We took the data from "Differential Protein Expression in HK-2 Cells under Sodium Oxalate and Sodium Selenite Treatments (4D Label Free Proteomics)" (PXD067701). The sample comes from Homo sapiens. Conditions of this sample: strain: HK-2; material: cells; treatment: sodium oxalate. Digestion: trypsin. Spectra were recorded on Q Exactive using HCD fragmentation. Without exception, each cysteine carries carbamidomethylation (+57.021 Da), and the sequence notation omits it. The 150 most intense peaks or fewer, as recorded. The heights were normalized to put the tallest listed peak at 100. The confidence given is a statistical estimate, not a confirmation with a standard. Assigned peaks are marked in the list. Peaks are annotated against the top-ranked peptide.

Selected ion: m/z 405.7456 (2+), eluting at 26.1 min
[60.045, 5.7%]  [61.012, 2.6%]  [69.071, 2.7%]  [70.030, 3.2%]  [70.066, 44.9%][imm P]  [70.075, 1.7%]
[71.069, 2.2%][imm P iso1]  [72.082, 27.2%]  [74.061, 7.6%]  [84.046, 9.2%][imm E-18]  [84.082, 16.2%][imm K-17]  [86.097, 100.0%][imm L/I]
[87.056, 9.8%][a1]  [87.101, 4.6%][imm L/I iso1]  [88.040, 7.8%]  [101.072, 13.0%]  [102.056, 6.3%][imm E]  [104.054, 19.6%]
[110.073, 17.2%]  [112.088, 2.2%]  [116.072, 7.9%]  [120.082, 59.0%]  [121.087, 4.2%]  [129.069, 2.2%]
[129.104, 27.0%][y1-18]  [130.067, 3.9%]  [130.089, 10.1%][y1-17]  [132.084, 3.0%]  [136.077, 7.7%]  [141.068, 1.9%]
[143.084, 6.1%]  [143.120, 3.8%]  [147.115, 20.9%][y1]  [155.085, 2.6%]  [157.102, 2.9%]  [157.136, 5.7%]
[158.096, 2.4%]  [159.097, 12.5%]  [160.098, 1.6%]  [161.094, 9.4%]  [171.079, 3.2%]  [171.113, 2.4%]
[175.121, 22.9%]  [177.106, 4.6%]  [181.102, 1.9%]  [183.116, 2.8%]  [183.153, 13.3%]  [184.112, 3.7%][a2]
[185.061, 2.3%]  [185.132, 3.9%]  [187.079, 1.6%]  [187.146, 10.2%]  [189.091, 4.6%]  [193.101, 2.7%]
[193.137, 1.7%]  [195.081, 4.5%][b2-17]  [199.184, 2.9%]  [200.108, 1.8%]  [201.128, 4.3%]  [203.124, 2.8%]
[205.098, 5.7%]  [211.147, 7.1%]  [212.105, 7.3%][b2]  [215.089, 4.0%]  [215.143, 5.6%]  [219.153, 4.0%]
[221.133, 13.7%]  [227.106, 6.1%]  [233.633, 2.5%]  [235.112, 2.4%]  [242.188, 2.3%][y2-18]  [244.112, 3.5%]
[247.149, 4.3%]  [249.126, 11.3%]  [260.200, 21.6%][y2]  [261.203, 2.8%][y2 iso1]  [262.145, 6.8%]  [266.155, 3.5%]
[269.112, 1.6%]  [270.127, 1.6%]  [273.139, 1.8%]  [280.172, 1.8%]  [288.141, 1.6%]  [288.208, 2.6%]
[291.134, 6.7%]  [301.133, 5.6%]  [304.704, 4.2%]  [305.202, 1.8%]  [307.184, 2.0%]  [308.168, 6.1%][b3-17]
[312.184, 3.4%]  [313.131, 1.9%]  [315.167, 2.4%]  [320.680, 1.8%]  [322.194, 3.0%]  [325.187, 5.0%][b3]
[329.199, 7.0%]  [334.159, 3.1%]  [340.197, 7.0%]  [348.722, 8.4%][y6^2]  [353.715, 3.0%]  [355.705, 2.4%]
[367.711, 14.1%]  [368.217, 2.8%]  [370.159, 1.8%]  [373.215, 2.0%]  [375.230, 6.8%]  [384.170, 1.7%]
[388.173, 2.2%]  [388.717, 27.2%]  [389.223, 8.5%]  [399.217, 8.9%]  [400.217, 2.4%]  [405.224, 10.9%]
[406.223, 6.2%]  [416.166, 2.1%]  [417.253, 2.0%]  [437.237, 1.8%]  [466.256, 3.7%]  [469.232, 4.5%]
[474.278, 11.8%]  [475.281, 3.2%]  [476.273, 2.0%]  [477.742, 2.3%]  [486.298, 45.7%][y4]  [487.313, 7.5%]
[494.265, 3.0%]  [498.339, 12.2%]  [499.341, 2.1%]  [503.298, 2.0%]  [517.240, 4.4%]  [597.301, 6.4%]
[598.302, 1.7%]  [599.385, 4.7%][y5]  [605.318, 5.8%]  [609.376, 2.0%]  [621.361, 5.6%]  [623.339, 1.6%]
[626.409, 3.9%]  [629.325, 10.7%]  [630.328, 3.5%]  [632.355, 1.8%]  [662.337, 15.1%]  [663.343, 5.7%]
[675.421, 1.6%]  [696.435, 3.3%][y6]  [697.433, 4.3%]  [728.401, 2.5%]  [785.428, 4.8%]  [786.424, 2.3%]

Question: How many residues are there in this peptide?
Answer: 7 residues.

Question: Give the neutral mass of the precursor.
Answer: 809.477 Da [(m/z − 1.00728) × 2].

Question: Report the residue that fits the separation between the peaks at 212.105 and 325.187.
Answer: It works out to 113.082, which fits leucine or isoleucine (L/I) (residue mass 113.084).

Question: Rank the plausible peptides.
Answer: NPLPELK
Certainty: 0.95

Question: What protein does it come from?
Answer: Intercellular adhesion molecule 1 (ICAM1, P05362), residues 424 to 430.